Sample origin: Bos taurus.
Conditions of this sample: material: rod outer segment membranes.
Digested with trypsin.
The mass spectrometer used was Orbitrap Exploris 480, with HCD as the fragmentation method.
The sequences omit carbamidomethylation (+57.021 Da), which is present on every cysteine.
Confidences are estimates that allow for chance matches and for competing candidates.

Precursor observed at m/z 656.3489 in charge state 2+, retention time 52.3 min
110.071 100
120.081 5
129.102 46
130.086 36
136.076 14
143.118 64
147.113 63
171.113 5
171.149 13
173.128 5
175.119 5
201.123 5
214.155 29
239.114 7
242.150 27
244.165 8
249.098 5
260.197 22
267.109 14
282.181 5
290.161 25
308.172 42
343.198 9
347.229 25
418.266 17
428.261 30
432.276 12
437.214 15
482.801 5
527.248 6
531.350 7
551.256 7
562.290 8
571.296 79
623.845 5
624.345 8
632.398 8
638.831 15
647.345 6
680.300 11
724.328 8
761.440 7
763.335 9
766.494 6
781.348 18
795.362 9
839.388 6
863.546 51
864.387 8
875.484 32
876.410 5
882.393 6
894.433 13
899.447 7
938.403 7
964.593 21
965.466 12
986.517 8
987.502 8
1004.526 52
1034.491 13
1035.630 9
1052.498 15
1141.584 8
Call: GLHENETLASLK
Conf.: very strong, 99%
Mods: none
Formula: C56H94N16O20
Calculated mass: 1310.6830 Da
Explained intensity: 71%
Bonds covered: 10 of 11
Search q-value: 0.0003
Source protein: Guanine nucleotide-binding protein subunit beta-5 (GNB5, A0A3S5ZPL0)
Location: 104-115
Organism: Bos taurus
Measured neutral mass: 1310.683 Da
Specificity: one end was not made by the enzyme
Order not shown by the fragments: G1-L2
Fragment assignments:
- y1, 147.113
- y2, 260.197
- y3, 347.229
- y4, 418.266
- y5, 531.350
- y6, 632.398
- y7, 761.440
- y8, 875.484
- y9, 1004.526
- y10, 1141.584
- y10^2, 571.296
- b2, 171.113
- b3, 308.172
- b4, 437.214
- b5, 551.256
- b6, 680.300
- b7, 781.348
- b8, 894.433
- b9, 965.466
- b10, 1052.498
- y1-H2O, 129.102
- y1-NH3, 130.086
- y9-H2O, 986.517
- y9-NH3, 987.502
- y10-H2O^2, 562.290
- b3-H2O, 290.161
- b7-H2O, 763.335
- b10-H2O, 1034.491
- a2, 143.118
- precursor-H2O^2, 647.345
- internal SL-CO, 173.128
- internal SL, 201.123
- internal HE-CO, 239.114
- internal HE-H2O, 249.098
- internal HE, 267.109
- H immonium, 110.071